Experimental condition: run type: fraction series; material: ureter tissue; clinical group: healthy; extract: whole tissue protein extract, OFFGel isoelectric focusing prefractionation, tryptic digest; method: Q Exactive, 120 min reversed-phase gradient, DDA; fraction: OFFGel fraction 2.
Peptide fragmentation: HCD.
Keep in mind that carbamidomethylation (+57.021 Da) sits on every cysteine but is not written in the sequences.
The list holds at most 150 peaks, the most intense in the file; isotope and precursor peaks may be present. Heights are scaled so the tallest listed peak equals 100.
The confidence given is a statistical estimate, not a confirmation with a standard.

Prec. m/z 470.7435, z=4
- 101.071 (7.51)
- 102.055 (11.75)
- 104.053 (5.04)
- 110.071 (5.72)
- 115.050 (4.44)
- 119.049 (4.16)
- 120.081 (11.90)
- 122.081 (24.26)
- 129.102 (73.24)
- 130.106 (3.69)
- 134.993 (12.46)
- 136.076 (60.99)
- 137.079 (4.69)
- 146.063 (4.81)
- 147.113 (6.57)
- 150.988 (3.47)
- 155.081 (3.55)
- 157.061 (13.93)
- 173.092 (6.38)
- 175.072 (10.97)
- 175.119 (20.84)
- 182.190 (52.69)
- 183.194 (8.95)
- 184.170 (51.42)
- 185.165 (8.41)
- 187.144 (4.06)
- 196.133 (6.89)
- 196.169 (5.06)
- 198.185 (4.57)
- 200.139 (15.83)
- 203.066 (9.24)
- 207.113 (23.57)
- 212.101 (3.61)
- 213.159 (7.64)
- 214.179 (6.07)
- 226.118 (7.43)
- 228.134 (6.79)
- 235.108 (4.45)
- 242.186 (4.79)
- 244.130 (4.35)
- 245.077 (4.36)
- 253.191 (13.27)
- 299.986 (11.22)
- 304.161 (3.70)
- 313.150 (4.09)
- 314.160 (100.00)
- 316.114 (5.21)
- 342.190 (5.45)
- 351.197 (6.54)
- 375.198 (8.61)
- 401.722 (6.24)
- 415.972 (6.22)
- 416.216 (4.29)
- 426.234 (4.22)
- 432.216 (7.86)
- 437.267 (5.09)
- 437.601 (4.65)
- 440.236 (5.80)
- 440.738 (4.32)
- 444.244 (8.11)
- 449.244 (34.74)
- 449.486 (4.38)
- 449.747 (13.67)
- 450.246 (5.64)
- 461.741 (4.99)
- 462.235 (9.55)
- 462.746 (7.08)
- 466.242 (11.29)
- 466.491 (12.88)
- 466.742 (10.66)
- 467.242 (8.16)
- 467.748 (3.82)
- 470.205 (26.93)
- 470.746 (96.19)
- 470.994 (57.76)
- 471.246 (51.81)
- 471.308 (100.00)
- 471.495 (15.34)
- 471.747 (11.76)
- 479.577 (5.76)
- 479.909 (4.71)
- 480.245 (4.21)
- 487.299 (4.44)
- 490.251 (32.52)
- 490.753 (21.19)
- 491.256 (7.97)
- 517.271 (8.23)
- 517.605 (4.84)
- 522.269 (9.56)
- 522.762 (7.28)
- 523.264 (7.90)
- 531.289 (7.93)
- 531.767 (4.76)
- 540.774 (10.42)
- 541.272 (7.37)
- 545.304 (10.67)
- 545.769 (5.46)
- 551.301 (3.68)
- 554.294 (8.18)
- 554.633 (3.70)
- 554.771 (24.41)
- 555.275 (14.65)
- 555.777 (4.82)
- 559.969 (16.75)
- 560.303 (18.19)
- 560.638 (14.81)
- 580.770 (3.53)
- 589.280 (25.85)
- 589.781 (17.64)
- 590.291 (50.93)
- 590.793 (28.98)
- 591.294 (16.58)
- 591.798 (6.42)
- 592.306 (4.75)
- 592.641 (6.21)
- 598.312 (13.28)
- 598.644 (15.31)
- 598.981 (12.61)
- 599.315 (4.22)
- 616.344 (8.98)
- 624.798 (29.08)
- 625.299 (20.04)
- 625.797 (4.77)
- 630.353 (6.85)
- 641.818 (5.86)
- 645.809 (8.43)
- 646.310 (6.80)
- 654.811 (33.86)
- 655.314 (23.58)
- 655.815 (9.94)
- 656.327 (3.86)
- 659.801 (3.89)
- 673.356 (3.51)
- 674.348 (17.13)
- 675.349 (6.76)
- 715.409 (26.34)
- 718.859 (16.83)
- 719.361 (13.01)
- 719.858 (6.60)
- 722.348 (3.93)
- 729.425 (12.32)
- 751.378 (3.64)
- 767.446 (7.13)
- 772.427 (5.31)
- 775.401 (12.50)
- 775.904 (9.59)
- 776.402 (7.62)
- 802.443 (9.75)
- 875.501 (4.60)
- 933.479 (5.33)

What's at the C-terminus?
R (arginine).

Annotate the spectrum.
  175.12 y1 +R
  304.16 y2 +E
  375.20 y3 +A
  522.27 y4 +F
  722.35 y6 +AE
  490.25 y8++ +TR
  554.77 y9++ +E
  590.29 y10++ +A
  654.81 y11++ +E
  718.86 y12++ +K
  479.58 y12+++
  775.40 y13++ +L
  517.27 y13+++
  559.97 y14+++ +K
  598.31 y15+++ +D
  203.07 b2 +SD
  444.24 b4 +KL
  351.20 b6++ +KE
  772.43 b7 +A
  545.77 y9-H2O++
  645.81 y11-H2O++
  313.15 b3-H2O
  426.23 b4-H2O
  342.19 b6-H2O++
  175.07 a2
  466.24 prec-H2O++++
  466.49 prec-NH3++++
  470.75 prec++++
  102.06 imm. E
  120.08 imm. F
  466.74 prec-NH3++++ isotope
  470.99 prec++++ isotope
  471.25 prec++++ 2nd isotope
  471.50 prec++++ 3rd isotope
  479.91 y12+++ isotope
  480.25 y12+++ 2nd isotope
  490.75 y8++ isotope
  491.26 y8++ 2nd isotope
  517.61 y13+++ isotope
  555.28 y9++ isotope
  555.78 y9++ 2nd isotope
  560.30 y14+++ isotope
  560.64 y14+++ 2nd isotope
  590.79 y10++ isotope
  591.29 y10++ 2nd isotope
  591.80 y10++ 3rd isotope
  598.64 y15+++ isotope
  598.98 y15+++ 2nd isotope
  599.32 y15+++ 3rd isotope
  646.31 y11-H2O++ isotope
  655.31 y11++ isotope
  655.82 y11++ 2nd isotope
  719.36 y12++ isotope
  719.86 y12++ 2nd isotope
  775.90 y13++ isotope
  776.40 y13++ 2nd isotope

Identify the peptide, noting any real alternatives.
SDKLKEAETRAEFAER
Match confidence: 99%
Also possible: none

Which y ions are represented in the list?
y1, y2, y3, y4, y6, y8, y9, y10, y11, y12, y13, y14 and y15.

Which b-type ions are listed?
b2, b4, b6 and b7.

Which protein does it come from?
Tropomyosin alpha-4 chain (TPM4, P67936), residues 193 to 208; the same sequence is also encoded elsewhere (other genes: 1).

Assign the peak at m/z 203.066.
You are looking at b2 at m/z 203.066, which corresponds to the first 2 residues (SD), charge 1+.